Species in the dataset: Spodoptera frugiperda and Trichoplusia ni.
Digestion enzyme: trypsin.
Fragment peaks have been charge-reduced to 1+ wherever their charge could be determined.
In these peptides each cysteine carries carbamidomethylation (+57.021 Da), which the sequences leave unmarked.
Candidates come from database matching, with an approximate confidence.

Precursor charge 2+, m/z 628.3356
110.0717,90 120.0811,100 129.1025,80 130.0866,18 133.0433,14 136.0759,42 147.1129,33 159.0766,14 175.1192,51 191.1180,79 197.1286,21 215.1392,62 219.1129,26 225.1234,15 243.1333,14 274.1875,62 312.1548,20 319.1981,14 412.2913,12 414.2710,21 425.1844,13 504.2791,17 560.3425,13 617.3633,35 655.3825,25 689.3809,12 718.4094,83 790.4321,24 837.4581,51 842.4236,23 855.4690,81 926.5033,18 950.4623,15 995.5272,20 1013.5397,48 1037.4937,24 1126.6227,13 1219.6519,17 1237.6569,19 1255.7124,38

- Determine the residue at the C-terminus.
  R, arginine.

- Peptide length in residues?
  Peptide length = 11 residues.

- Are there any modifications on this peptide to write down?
  Nope.

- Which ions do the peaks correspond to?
  Imm-H 110.0717, int SA 159.0766, y1 175.1192, a2 215.1392, b2-H2O 225.1234, b2 243.1333, y2 274.1875, b3-H2O 312.1548, y4 504.2791, y5 617.3633, y6 718.4094, y7-H2O 837.4581, y7 855.4690, y8 926.5033, y9-H2O 995.5272, y9 1013.5397, y10 1126.6227

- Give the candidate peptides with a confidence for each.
  - ELSAHTLTEVR [very strong]